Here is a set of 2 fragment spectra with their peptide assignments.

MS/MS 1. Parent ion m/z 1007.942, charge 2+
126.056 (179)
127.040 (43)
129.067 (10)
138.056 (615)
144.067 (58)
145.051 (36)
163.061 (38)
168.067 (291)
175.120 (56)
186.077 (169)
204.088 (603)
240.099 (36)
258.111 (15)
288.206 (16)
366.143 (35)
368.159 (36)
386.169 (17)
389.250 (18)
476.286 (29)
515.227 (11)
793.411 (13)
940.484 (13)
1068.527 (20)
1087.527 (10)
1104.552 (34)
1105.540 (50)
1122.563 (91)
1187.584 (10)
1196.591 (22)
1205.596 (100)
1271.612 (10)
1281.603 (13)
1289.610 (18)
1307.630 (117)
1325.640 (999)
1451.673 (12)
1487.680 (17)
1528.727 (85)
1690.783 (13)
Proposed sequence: EQQFN(+892.32)STIR - very likely, 90%
Fragment annotation: y1 (175.120), y2 (288.206), y3 (389.250), y4 (476.286), b2 (258.111), b3 (386.169), b2-H2O (240.099), b3-H2O (368.159), b4-H2O (515.227), oxonium HexNAc fragment (138.056), oxonium HexNAc fragment (144.067), oxonium HexNAc-2H2O (168.067), oxonium HexNAc-H2O (186.077), oxonium HexNAc (204.088), oxonium HexHexNAc (366.143), Y0 (1122.563), Y1 (1325.640), Y2 (1528.727), Y3 (1690.783)

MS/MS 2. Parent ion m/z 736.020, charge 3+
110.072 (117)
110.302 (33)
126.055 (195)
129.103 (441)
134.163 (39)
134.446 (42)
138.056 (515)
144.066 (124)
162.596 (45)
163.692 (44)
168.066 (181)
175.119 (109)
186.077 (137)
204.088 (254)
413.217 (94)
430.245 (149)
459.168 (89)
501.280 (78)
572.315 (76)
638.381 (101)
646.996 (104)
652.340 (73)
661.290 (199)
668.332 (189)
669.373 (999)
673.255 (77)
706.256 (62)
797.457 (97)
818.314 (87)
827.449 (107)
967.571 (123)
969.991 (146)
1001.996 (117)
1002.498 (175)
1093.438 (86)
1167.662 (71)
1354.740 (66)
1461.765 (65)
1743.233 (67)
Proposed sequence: SDM(+15.99)HYSVAEGLKPAAPSAR plus O-linked sugar of composition HexNAc1 (+203.079 Da), site not determined - very likely, 90%
Fragment annotation: y1 (175.119), y4 (430.245), y5 (501.280), y6 (572.315), y7 (669.373), y8 (797.457), y10 (967.571), y12 (1167.662), y16 2+ (827.449), b10 (1093.438), y4-NH3 (413.217), y7-NH3 (652.340), b7-H2O (818.314), oxonium HexNAc fragment (138.056), oxonium HexNAc fragment (144.066), oxonium HexNAc-2H2O (168.066), oxonium HexNAc-H2O (186.077), oxonium HexNAc (204.088), Y0 3+ (668.332), Y0 2+ (1001.996), imm(H) (110.072), Y0 2+ isotope (1002.498)

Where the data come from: The sample was taken from Homo sapiens. Conditions of this sample: material: BCL6 immunocomplex gel band; extract: BCL6 immunoprecipitation, in-gel trypsin digest; treatment: bait: BCL6. Proteolysis: trypsin. Run on Orbitrap Fusion Lumos, fragmented with HCD.